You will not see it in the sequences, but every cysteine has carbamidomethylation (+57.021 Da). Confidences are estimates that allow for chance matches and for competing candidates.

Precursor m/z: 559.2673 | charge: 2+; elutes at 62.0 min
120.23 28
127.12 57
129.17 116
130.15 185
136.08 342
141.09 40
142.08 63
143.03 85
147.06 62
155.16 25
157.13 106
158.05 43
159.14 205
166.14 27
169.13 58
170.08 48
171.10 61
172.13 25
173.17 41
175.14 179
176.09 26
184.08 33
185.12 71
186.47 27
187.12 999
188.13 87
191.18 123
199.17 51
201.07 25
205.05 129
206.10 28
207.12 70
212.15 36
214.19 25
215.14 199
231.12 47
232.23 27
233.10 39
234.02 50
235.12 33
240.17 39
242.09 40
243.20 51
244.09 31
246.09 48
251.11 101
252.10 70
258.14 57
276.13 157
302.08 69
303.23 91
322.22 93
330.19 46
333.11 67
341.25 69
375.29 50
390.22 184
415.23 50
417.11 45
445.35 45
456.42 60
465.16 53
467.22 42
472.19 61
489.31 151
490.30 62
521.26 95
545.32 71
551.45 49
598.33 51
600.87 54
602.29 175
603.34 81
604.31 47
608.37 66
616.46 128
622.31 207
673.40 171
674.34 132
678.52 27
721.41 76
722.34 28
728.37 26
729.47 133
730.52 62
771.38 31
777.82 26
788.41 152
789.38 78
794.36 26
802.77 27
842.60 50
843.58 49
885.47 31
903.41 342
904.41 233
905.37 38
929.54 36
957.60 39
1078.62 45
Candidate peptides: {"DVDDALWQR": "99%"}
Mods: none | Chemical formula: C48H72N14O17 | Explained intensity: 39% | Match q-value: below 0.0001 | Source protein: Uncharacterized protein MSMEG_2731/MSMEI_2664 (MSMEG_2731, A0QVX6) | Location: 295-303 | Organism: Mycolicibacterium smegmatis | Neutral mass: 1116.520 Da | Order not fixed by the main ion series: D1-V2
Peaks accounted for: 187.12 a2; 903.41 y7; 904.41 y7 M+1; 159.14 imm. W; 215.14 b2; 175.14 y1; 602.29 y4; 673.40 y5; 788.41 y6; 489.31 y3; 157.13 y1-H2O; 303.23 y2; 603.34 y4 M+1; 789.38 y6 M+1; 490.30 y3 M+1; 330.19 b3; 771.38 y6-NH3; 885.47 y7-H2O

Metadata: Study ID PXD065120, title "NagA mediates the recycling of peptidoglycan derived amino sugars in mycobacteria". Organism of origin: Mycolicibacterium smegmatis. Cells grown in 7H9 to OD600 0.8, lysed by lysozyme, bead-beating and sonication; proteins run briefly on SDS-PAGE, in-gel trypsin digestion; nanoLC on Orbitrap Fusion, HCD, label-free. Proteolytic enzyme: trypsin. Run on Orbitrap Fusion. Fragment masses are of low resolution, good to about 0.5 m/z.